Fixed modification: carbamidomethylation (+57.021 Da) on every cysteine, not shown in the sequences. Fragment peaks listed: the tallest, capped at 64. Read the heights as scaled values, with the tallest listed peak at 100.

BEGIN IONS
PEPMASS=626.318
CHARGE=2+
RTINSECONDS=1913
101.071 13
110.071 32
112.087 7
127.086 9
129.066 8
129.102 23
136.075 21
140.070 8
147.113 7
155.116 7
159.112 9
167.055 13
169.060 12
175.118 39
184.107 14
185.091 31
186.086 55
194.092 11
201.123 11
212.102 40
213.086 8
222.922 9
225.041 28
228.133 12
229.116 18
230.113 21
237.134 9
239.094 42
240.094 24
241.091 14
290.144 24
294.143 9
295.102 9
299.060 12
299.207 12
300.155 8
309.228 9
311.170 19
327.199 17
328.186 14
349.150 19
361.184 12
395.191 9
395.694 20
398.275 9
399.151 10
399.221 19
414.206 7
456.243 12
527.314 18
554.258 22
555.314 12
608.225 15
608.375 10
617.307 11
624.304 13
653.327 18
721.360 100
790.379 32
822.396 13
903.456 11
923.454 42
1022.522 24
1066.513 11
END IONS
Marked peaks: y1 at 175.118, y6 at 624.304, y7 at 721.360, y7 2+ at 361.184, y9 at 923.454, y10 at 1022.522, b2 at 230.113, b2-H2O at 212.102, b2-NH3 at 213.086, b3-H2O at 311.170, a1 at 101.071, p-H2O 2+ at 617.307, int. TTP at 300.155, int. VTTP at 399.221, Imm-R-NH3 at 112.087
Likeliest peptide: QTVTTPGGTSFR
Chance of being right: 99%
Monoisotopic mass: 1250.6255 Da
Bonds covered: 5 of 11
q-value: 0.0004
Protein: 3-isopropylmalate dehydratase small subunit (leuD, A0A0K2GJQ3)
Residues: 147-158
Species: Nitrospira moscoviensis
Likely co-fragmented peptide: GQYLHVSYER, charge 2, m/z 626.30; its peaks: b2 at 186.086, b3 at 349.150, y4 at 554.258, y5 at 653.327, y6 at 790.379

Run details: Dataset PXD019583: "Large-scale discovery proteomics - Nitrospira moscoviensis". Organism(s): Nitrospira moscoviensis. For digestion, trypsin was used. Mass spectrometer: Q Exactive.